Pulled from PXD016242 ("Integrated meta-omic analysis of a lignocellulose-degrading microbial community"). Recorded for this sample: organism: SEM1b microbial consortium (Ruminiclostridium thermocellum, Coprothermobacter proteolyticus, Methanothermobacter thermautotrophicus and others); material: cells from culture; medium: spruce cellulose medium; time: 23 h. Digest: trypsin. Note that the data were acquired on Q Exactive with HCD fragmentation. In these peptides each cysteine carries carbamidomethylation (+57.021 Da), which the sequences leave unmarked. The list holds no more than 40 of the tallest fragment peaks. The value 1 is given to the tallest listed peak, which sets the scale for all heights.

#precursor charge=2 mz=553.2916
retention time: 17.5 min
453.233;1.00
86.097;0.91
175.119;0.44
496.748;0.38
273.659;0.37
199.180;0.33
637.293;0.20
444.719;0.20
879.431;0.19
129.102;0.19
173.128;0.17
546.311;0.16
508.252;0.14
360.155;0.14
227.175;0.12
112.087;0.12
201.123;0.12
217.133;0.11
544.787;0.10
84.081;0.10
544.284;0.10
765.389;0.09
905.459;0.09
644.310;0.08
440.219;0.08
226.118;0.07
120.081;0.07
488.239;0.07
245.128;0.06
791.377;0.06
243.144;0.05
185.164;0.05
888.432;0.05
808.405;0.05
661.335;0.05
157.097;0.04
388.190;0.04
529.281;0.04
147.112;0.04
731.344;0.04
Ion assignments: imm. L/I = 86.097, imm. R-NH3 = 112.087, imm. F = 120.081, a2 = 173.128, y1 = 175.119, b2 = 201.123, internal PF-CO = 217.133, internal PF = 245.128, y5^2 = 273.659, internal PFD = 360.155, y8-NH3^2 = 444.719, y8^2 = 453.233, y9-NH3^2 = 488.239, y9^2 = 496.748, y5-NH3 = 529.281, p-H2O^2 = 544.284, p-H2O^2 M+1 = 544.787, y5 = 546.311, y6-NH3 = 644.310, y6 = 661.335, y7-NH3 = 791.377, y7 = 808.405, y8-NH3 = 888.432, y8 = 905.459
Interpretation: ISPFDASGRR (confident)
Modified residues: none | Mass error: +0.9 ppm | Explained intensity: 73% | Bonds covered: 6 of 9 | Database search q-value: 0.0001 | Neutral mass: 1104.569 Da